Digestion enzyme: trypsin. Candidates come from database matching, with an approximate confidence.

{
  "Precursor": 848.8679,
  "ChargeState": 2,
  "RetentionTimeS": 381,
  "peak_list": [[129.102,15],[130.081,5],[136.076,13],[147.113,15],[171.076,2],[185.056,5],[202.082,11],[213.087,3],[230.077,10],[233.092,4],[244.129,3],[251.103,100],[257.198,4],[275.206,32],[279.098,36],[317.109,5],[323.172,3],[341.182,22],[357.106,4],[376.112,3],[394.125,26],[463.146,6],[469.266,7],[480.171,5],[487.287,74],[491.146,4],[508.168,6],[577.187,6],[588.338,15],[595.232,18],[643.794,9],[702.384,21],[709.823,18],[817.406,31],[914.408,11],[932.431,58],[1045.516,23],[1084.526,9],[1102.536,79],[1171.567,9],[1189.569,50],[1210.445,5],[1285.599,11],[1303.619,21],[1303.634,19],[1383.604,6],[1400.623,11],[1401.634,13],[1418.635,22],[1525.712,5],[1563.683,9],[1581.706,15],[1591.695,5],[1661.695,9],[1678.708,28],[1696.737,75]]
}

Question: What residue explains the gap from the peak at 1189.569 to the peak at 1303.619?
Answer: Gap: 114.050 | Match: asparagine (N) | Residue mass: 114.043

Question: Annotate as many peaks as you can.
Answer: y1-H2O+ 129.102, immonium Y 136.076, y1+ 147.113, int NS 202.082, int PD 213.087, int DN 230.077, int DK 244.129, a2+ 251.103, y2-H2O+ 257.198, y2+ 275.206, b2+ 279.098, int DNS 317.109, int PDK 341.182, b3-H2O+ 376.112, b3+ 394.125, a4+ 480.171, y4+ 487.287, b4-NH3+ 491.146, b4+ 508.168, b5-H2O+ 577.187, y5+ 588.338, y12-NH3++ 643.794, y6+ 702.384, y13++ 709.823, y7+ 817.406, y8+ 932.431, y9+ 1045.516, y10-H2O+ 1084.526, y10+ 1102.536, y11-H2O+ 1171.567, y11+ 1189.569, b11+ 1210.445, y12-H2O+ 1285.599, y12+ 1303.619, y13-H2O+ 1400.623, y13-H2O+ isotope 1401.634, y13+ 1418.635, y14-H2O+ 1563.683, y14+ 1581.706, p+ 1696.737

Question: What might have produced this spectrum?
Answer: DYDNSGLDDNTPDKK (prob. 99%)

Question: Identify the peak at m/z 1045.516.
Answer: m/z 1045.516 is assigned as y9+, that is, the last 9 residues (LDDNTPDKK), charge 1+.

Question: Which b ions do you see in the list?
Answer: b2, b3, b4 and b11.

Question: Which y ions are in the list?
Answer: y1, y2, y4, y5, y6, y7, y8, y9, y10, y11, y12, y13 and y14.